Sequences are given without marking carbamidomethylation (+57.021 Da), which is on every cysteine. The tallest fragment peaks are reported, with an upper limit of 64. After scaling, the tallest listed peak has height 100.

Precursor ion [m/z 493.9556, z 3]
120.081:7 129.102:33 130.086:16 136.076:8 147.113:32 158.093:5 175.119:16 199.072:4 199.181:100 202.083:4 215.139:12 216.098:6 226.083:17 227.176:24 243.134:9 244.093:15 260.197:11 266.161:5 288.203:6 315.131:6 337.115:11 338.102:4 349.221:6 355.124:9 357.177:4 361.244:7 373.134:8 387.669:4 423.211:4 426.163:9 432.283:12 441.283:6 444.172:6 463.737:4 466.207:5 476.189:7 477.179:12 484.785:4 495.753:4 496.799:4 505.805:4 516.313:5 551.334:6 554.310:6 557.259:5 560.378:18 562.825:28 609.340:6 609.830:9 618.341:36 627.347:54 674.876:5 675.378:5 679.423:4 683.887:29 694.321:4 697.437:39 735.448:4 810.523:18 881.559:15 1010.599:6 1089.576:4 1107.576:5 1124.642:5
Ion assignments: y(1)-H2O (129.102), y(1)-NH3 (130.086), y(1) (147.113), a(2) (199.181), int. TL (215.139), int. EN-CO (216.098), int. EN-H2O (226.083), b(2) (227.176), int. LE (243.134), int. EN (244.093), y(2) (260.197), int. HK (266.161), int. NEA (315.131), y(6)++ (349.221), int. ENE-H2O (355.124), int. LEN (357.177), y(3) (361.244), int. ENE (373.134), y(4) (432.283), y(8)++ (441.283), int. ENEA (444.172), y(9)-H2O++ (496.799), y(9)++ (505.805), y(10)-NH3++ (554.310), y(5) (560.378), y(10)++ (562.825), y(11)-H2O++ (618.341), y(11)++ (627.347), y(12)-H2O++ (674.876), y(12)-NH3++ (675.378), y(6)-H2O (679.423), y(12)++ (683.887), y(6) (697.437), y(7) (810.523), y(8) (881.559), y(9) (1010.599), y(10) (1124.642)
Best candidate: LLENEAIHKATLK
Chance of being right: 0.99
Error: -0.5 ppm | Share of listed intensity explained: 79% | Bond coverage: 12 of 12 | Measured neutral mass: 1478.845 Da | Order not fixed by the main ion series: none

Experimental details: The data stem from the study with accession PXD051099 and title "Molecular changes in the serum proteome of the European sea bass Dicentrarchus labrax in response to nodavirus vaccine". The biological source of the sample is Dicentrarchus labrax. The sample: material: blood serum. Digestion: trypsin. Acquisition was done on Orbitrap Exploris 480.